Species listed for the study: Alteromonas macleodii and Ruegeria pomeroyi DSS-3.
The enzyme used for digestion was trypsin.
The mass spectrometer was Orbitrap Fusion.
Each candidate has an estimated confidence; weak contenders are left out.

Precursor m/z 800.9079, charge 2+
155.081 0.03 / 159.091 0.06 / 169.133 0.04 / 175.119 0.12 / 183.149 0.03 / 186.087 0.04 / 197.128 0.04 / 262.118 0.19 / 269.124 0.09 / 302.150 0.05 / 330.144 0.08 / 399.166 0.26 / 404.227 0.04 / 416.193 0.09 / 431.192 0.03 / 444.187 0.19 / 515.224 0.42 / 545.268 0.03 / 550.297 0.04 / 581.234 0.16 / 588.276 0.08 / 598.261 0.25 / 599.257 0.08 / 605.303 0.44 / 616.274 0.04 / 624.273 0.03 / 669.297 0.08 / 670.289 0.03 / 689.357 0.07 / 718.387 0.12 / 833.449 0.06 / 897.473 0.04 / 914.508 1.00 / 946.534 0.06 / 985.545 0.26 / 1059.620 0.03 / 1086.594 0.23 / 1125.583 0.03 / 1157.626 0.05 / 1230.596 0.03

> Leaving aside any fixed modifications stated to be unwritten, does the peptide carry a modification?
Yes. The peptide carries the following: cyclisation to pyroglutamate on the N-terminus.

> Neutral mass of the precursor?
From (m/z − 1.00728) × 2 we get 1599.801 Da.

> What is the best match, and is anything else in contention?
[-17.0265]-QAFNATAPVLPGFER
Chance of being right: 0.99

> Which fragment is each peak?
a(2) 155.08, internal PV-CO 169.13, y(1) 175.12, internal NA 186.09, internal PV 197.13, internal FN 262.12, a(3) 302.15, b(3) 330.14, a(4) 416.19, internal PGFE 431.19, b(4) 444.19, b(5) 515.22, y(5)-NH3 588.28, b(6)-H2O 598.26, y(5) 605.30, b(6) 616.27, b(7)-H2O 669.30, y(6) 718.39, y(8)-NH3 897.47, y(8) 914.51, y(9) 985.55, y(10) 1086.59, y(11) 1157.63

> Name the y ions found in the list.
y1, y5, y6, y8, y9, y10 and y11.

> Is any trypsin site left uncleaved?
Count: 0.